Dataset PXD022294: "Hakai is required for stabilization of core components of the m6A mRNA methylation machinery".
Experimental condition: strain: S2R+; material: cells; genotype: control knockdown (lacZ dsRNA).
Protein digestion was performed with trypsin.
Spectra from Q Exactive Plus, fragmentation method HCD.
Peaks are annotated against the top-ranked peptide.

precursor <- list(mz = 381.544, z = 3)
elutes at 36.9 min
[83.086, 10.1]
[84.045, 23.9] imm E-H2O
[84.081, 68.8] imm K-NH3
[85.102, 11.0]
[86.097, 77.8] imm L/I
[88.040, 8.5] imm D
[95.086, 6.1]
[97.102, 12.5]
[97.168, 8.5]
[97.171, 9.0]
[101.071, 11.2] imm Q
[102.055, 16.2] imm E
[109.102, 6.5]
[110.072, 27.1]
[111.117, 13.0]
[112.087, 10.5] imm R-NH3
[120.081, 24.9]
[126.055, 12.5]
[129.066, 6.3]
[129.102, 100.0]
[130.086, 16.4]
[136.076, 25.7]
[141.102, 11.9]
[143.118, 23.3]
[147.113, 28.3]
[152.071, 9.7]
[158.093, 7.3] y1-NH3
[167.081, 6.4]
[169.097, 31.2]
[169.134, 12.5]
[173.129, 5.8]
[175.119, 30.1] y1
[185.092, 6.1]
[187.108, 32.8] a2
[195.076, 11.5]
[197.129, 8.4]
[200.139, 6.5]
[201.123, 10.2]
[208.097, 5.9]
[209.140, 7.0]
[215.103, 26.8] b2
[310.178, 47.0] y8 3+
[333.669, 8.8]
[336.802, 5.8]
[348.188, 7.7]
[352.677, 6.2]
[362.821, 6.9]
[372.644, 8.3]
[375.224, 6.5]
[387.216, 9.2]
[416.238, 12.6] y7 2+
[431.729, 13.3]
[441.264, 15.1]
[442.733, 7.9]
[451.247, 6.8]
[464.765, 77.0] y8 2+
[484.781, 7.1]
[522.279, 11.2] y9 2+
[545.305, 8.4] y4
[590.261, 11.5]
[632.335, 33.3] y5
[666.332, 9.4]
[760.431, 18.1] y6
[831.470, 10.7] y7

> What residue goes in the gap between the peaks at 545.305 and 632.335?
The gap amounts to 87.030; the matching residue is serine (S) at residue mass 87.032.

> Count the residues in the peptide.
The peptide is 10 residues long.

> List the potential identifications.
* VDPAKSEQLR [99%]